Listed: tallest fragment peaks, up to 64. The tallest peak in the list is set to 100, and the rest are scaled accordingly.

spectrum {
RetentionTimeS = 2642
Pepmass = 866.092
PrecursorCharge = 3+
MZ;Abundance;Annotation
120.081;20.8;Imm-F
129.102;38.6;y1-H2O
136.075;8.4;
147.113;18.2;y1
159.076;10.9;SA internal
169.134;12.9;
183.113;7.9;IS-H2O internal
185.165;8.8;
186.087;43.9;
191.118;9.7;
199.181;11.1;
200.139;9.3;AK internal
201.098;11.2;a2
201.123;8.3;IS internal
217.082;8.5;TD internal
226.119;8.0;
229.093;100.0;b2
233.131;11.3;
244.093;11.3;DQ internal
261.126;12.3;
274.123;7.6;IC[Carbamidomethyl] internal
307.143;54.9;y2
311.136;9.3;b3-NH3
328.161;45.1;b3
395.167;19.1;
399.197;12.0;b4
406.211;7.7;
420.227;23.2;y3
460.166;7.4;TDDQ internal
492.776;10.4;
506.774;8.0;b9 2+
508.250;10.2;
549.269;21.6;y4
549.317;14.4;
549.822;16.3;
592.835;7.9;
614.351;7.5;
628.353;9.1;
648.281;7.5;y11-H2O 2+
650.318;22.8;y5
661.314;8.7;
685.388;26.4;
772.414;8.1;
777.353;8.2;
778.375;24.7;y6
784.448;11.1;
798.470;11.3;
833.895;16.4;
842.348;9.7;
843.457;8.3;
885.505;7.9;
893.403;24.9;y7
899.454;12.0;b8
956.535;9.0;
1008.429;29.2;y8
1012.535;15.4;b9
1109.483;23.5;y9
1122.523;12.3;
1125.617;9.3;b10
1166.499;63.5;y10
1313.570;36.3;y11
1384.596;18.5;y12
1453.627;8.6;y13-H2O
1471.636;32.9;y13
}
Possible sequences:
1. [Carbamyl]-GQVAKKEDLISAFGTDDQTEIC[Carbamidomethyl]K (almost certain)
Mods: carbamylation on the N-terminus and carbamidomethylation on C22; Chemical formula: C109H178N30O41S; Intensity explained: 68%; Protein match: Ribosome maturation protein SBDS (SBDS, Q9Y3A5); Protein's organism: Homo sapiens; Measured neutral mass: 2595.254 Da; Order taken from the database: G1-Q2, K5-D8

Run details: Species sampled: Homo sapiens. Sample details: clinical group: histologically normal; time: fetal; material: testis; extract: basic reversed-phase peptide fractionation; method: basic reversed-phase fractionation, LTQ Orbitrap Elite; fraction: 19. Enzymatic digestion was performed using trypsin. Fragmentation method: HCD.